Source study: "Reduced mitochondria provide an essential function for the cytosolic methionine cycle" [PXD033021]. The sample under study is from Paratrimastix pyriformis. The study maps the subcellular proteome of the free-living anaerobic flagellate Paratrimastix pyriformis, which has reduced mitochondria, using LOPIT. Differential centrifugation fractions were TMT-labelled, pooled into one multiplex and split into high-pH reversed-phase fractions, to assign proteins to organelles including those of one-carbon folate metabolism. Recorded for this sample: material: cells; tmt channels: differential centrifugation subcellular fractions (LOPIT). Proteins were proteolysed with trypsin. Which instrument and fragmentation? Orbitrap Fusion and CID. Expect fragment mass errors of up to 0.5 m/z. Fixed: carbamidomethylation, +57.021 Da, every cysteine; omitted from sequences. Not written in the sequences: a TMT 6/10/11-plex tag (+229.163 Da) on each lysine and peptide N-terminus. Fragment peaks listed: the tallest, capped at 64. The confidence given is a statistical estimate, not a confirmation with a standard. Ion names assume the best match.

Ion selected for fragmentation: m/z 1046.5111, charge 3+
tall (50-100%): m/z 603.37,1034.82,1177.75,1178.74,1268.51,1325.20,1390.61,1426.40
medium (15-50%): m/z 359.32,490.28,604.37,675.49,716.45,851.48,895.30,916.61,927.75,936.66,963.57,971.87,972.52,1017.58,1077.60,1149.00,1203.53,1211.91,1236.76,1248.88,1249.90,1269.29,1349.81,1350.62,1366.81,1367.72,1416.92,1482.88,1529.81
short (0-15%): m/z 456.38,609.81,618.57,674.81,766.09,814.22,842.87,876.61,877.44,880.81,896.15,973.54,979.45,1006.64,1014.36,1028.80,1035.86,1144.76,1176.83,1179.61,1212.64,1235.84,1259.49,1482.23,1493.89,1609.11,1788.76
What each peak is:
359.32 y3
490.28 y4
603.37 y5
716.45 y6
916.61 y8
1017.58 y9
1177.75 y10
1248.88 y11
1349.81 y12
675.49 y12++
1493.89 y14
1609.11 y15
456.38 b2
876.61 b6
963.57 b7
1077.60 b8
1235.84 b10
618.57 b10++
1366.81 b11
1529.81 b12
851.48 b14++
1788.76 b15
895.30 b15++
1211.91 b21++
1268.51 b22++
1390.61 b24++
1482.23 b26++
814.22 b13-H2O++
936.66 b16-H2O++
1416.92 b25-H2O++
604.37 y5 iso1
1249.90 y11 iso1
1350.62 y12 iso1
1367.72 b11 iso1
Sequence: LLGTDFSNASMYDGSTACTEAILMALR (99%)
Mods: only the fixed ones
Error: +1.0 ppm
Matched intensity: 55%
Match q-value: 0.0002
Residues whose order the peaks leave open: L1-L2, G3-F6, A9-S10, E20-A21, A25-L26